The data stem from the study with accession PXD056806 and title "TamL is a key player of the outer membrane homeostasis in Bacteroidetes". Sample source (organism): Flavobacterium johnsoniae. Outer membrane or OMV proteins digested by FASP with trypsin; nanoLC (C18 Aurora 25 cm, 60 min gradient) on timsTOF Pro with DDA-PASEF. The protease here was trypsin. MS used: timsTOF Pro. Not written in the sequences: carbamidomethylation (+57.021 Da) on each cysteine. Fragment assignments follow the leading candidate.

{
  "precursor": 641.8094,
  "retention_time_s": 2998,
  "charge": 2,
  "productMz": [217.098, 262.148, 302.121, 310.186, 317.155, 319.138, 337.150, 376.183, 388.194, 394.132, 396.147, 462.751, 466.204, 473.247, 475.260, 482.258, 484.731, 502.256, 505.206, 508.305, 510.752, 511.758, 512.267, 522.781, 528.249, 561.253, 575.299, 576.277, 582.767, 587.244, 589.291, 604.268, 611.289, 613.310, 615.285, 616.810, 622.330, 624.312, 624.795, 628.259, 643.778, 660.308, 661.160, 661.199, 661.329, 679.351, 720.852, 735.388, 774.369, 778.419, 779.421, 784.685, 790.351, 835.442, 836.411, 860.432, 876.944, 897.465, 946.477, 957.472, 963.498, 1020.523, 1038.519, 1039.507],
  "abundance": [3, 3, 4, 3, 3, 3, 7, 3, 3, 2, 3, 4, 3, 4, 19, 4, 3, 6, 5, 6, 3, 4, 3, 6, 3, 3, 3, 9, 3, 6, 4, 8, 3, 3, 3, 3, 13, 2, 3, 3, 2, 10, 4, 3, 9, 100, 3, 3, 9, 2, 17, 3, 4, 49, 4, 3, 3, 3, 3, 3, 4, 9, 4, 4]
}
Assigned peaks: y_10-H2O++ (473.247); y_5+ (475.260); y_10++ (482.258); y_11-NH3++ (502.256); b_5+ (505.206); y_12-H2O++ (575.299); a_6+ (576.277); b_6-NH3+ (587.244); b_6+ (604.268); y_6+ (622.330); y_7+ (679.351); y_8+ (778.419); b_8-H2O+ (790.351); y_9+ (835.442); y_10-NH3+ (946.477); y_10+ (963.498); y_11+ (1020.523)
Candidates:
- DFGQGVGFGTAAR	near certain
Monoisotopic mass: 1281.6102 Da
Precursor mass error: -4.6 ppm
Matched intensity: 57%
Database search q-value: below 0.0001
Protein match: ATP-dependent Clp protease ATP-binding subunit ClpC (SAMN05444388_105331, A0A1M5PDC3)
Position in protein: 697-709
Organism: Flavobacterium johnsoniae
Stretches of unproven order: D1-F2, G9-R13